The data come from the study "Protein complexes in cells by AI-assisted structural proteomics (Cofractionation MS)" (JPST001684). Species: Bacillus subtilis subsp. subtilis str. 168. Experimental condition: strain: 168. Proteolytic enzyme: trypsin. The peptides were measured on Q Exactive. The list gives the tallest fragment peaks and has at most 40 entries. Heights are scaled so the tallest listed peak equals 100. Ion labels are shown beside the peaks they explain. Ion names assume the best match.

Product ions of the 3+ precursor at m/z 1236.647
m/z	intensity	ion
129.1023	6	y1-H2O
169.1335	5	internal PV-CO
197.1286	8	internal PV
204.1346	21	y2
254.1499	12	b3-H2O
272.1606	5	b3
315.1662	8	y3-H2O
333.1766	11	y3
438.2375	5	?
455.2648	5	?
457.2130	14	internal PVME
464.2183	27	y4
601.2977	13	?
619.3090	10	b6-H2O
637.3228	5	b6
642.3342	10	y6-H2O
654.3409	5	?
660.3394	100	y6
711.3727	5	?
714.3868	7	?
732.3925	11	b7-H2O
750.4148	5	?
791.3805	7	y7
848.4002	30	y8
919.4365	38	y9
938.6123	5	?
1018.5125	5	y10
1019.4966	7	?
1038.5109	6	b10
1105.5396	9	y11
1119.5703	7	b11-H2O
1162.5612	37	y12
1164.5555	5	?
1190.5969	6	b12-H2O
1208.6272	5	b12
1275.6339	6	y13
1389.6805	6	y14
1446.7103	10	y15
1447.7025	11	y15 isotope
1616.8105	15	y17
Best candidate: ASIYTTISNSVAIVTDGTAILGLGNIGSVAGMPVMEGK (confidence 0.99)
Chemical formula: C161H271N41O54S2; Share of listed intensity explained: 88%; Precursor neutral mass: 3706.919 Da; Order not shown by the fragments: A1-I3, Y4-T6, I7-S10, V11-A12, I13-L21, G22-L23, P33-V34, G37-K38